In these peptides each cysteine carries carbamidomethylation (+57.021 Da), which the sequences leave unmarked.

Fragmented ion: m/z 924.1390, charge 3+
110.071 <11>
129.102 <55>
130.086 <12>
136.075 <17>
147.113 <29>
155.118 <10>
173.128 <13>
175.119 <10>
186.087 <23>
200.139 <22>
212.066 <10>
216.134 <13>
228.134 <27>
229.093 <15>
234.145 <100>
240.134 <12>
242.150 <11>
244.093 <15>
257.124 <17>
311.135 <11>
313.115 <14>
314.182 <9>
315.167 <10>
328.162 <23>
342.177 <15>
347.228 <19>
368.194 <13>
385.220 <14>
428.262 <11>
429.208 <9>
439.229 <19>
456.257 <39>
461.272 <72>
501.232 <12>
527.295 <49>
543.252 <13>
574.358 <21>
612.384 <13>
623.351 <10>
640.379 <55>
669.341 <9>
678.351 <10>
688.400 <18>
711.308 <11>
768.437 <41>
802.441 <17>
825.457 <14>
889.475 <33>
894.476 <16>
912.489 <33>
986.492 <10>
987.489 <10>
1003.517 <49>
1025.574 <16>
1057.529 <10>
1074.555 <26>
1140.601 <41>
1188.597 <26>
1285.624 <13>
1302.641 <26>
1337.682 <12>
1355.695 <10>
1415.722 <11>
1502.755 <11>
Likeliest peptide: KANAAALQGSLDQSLNNANSNNINISK 0.99
Chemical formula: C113H192N38O43; Calculated mass: 2769.4005 Da; Mass error: -1.9 ppm; Bond coverage: 25 of 26; Observed mass: 2769.395 Da; Specificity: one end was not made by the enzyme; Residues whose order the peaks leave open: K1-A2
Peak labels: 129.102 = y1-H2O, 130.086 = y1-NH3, 147.113 = y1, 186.087 = AN internal, 200.139 = b2, 216.134 = y2-H2O, 228.134 = LN internal, 229.093 = NN internal, 234.145 = y2, 242.150 = LQ internal, 244.093 = DQ internal, 257.124 = ANA internal, 314.182 = b3, 315.167 = SLN internal, 328.162 = ANAA internal, 342.177 = LNN internal, 347.228 = y3, 368.194 = b4-NH3, 385.220 = b4, 428.262 = a5, 429.208 = SLNN internal, 439.229 = b5-NH3, 456.257 = b5, 461.272 = y4, 527.295 = b6, 574.358 = y5, 612.384 = a7, 623.351 = b7-NH3, 640.379 = b7, 669.341 = b14-H2O++, 678.351 = b14++, 688.400 = y6, 768.437 = b8, 802.441 = y7, 825.457 = b9, 889.475 = y8, 894.476 = b10-H2O, 912.489 = b10, 986.492 = y9-NH3, 987.489 = y9-NH3 iso1, 1003.517 = y9, 1025.574 = b11, 1057.529 = y10-NH3, 1074.555 = y10, 1140.601 = b12, 1188.597 = y11, 1285.624 = y12-NH3, 1302.641 = y12, 1337.682 = b14-H2O, 1355.695 = b14, 1415.722 = y13, 1502.755 = y14

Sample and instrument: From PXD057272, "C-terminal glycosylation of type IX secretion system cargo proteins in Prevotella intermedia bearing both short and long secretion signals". Biological source: Prevotella intermedia ATCC 25611 = DSM 20706. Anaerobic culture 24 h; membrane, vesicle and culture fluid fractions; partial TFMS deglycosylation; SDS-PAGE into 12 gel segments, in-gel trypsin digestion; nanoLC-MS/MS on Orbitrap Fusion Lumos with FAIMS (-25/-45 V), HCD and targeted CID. Proteins were subjected to digestion with trypsin. These spectra were measured on Orbitrap Fusion Lumos.